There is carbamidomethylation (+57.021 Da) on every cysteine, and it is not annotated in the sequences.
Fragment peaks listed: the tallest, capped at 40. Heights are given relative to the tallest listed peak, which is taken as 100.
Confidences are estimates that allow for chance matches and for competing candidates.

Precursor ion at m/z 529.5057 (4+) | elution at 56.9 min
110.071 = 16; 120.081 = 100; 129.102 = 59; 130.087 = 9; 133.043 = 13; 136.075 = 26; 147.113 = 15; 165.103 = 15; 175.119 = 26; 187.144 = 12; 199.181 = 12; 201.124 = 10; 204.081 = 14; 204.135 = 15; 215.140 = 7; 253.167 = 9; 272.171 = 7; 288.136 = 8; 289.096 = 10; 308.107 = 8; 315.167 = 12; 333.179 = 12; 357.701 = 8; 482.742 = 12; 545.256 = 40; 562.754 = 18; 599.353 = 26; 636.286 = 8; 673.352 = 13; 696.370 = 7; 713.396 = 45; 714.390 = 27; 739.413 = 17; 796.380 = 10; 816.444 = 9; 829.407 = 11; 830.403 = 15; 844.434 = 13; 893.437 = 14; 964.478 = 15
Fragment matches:
120.081: F immonium
129.102: y1-H2O
130.087: y1-NH3
133.043: C(cam) immonium
136.075: Y immonium
147.113: y1
187.144: internal IT-CO
204.135: y2
215.140: internal IT
253.167: b2-NH3
289.096: internal CAG
308.107: internal FC
315.167: y3-H2O
333.179: y3
482.742: y9 2+
545.256: y5
562.754: y10 2+
599.353: b5
636.286: y11 2+
673.352: y6
696.370: b6-NH3
713.396: b6
816.444: a7
844.434: b7
893.437: y8
964.478: y9
Rank 1: IRITDNMFCAGYKPDEGK
Confidence: 0.99
Other contenders: none in contention
Modified residues: only the fixed ones; Backbone bonds with an ion: 11 of 17; Protein match: Prothrombin (F2, P00734); Protein's organism: Homo sapiens; Order not shown by the fragments: I1-D5, G11-Y12, P14-D15

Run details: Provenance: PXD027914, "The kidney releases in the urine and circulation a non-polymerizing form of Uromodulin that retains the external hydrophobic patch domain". The sample was prepared from Homo sapiens. Conditions of this sample: material: urine; method: Orbitrap Exploris 480, FAIMS 3 compensation voltages, 180 min gradient. The protein sample was treated with trypsin for digestion. For these spectra the fragmentation method was HCD.